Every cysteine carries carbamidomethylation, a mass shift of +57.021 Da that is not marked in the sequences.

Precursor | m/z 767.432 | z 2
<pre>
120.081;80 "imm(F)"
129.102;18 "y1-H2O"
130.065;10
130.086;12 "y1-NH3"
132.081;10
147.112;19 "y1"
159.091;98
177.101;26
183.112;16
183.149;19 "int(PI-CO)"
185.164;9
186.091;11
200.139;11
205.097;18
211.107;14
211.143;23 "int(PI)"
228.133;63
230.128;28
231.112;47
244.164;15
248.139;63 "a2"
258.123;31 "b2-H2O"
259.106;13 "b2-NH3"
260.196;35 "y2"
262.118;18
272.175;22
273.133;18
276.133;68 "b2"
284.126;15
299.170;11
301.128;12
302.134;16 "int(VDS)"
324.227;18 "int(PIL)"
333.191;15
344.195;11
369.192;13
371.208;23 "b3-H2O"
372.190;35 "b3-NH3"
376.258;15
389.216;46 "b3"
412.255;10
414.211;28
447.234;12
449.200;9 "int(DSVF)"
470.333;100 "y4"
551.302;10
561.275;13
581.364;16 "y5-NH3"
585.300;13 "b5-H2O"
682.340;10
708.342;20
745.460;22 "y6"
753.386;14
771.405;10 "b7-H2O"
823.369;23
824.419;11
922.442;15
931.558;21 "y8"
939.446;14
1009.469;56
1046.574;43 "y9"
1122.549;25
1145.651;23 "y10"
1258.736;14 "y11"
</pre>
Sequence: QFLVDSVFQPILK
Certainty: almost certain
Molecular formula: C74H116N16O19
Calculated mass: 1532.8603 Da
Source protein: Midasin (Mdn1, A2ANY6)
Order taken from the database: Q1-F2, S6-V7, F8-Q9, P10-I11

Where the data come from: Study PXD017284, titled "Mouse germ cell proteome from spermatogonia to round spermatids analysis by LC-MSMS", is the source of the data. Source species: Mus musculus. Sample conditions: material: male germ cells; fraction: fraction 5. Peptides were generated by digestion with trypsin. Spectra were recorded on Q Exactive HF using HCD fragmentation.